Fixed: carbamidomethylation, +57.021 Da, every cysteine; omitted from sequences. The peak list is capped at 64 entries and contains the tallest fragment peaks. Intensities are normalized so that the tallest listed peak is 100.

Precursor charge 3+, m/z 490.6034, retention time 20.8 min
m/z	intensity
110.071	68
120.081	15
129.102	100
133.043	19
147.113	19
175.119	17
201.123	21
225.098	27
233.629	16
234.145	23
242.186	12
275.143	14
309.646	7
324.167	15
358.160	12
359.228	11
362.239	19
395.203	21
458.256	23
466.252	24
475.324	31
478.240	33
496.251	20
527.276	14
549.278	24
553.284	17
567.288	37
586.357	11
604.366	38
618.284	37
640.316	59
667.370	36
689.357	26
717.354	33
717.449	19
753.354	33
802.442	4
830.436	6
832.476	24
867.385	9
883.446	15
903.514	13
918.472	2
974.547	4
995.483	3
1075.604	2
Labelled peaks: 129.10: y1-H2O; 110.07: imm. H; 604.37: y5; 567.29: b6; 753.35: b8; 478.24: b5-H2O; 475.32: y4; 225.10: b2; 549.28: b6-H2O; 832.48: y7; 234.15: y2; 395.20: b4; 496.25: b5; 717.45: y6; 362.24: y3; 147.11: y1; 324.17: b3; 275.14: b6-H2O++; 903.51: y8; 358.16: int. DLE; 242.19: int. LK; 586.36: y5-H2O; 359.23: y6++; 974.55: y9; 995.48: b10; 1075.60: y10
Assignment: HSVATAADLELKSK (0.99)
Modifications: none | Molecular formula: C63H108N18O22 | Theoretical neutral mass: 1468.7886 Da | Error: -0.1 ppm | Explained intensity: 61% | Bonds covered: 12 of 13 | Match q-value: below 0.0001

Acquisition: The analysed material came from Homo sapiens. Proteolysis: trypsin. The method of fragmentation was HCD.